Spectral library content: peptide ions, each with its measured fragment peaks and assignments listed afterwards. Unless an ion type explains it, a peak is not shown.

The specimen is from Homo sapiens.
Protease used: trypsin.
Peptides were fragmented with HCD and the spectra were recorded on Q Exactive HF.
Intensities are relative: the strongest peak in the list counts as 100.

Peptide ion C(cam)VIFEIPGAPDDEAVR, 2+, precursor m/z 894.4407
133.044 3 a1
169.098 4 internal-AP
175.120 8 y1
232.113 16 a2
233.166 3 internal-IF-CO
260.107 29 b2
261.161 5 internal-IF
277.119 8 internal-FE
345.226 3 y3
373.192 19 b3
390.203 8 internal-IFE
474.270 7 y4
589.296 6 y5
621.307 6 a5
649.303 16 b5
801.375 8 y7
929.427 4 y9
1026.488 100 y10
1139.571 11 y11
1268.611 5 y12
1415.675 10 y13
Posterior probability: 0.99

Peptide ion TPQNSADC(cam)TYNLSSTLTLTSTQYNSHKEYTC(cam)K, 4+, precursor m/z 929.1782
136.076 100 Imm-Y
187.145 12 internal-TL-CO
200.140 14 internal-NL-CO
215.140 13 internal-TL
228.135 11 internal-NL
278.114 27 internal-YN
297.157 5 internal-NLS-H2O
298.177 6 internal-TLT-H2O
307.144 17 y2
315.167 4 internal-NLS
316.188 4 internal-TLT
379.162 8 internal-TYN
408.192 17 y3
441.210 8 b4
528.242 8 b5
571.255 14 y4
581.269 7 b6-H2O
599.280 12 b6
613.259 6 internal-PQNSAD
700.298 12 y5
714.307 22 b7
823.371 9 y13^2
828.392 9 y6
873.893 18 y14^2
957.375 27 b9-H2O
965.452 6 y7
972.452 5 y16-NH3^2
975.386 31 b9
980.960 26 y16^2
1037.502 10 y17^2
1038.002 15 y17^2 iso1
1052.485 6 y8
1088.026 9 y18^2
1120.440 6 b10-H2O
1121.434 6 b10-H2O iso1
1131.543 11 y19^2
1138.450 15 b10
1166.539 12 y9
1175.058 21 y20^2
1231.600 5 y21^2
1234.480 5 b11-H2O
1235.474 6 b11-NH3
1252.492 27 b11
1288.619 5 y22^2
1329.591 9 y10
1365.577 5 b12
1645.733 7 y13
1746.778 8 y14
Posterior probability: 0.98

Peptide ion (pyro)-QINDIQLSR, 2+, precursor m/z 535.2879
158.093 8 y1-NH3
175.120 29 y1
197.129 35 a2
201.124 12 internal-LS
202.083 5 internal-ND-CO
225.124 15 b2
229.119 6 internal-DI
230.078 23 internal-ND
242.151 8 internal-IQ
262.152 45 y2
339.167 31 b3
375.237 53 y3
426.201 7 a4
437.168 11 b4-NH3
454.195 60 b4
485.284 8 y4-H2O
486.268 16 y4-NH3
503.295 100 y4
616.379 35 y5
731.406 25 y6
845.448 5 y7
Posterior probability: 0.99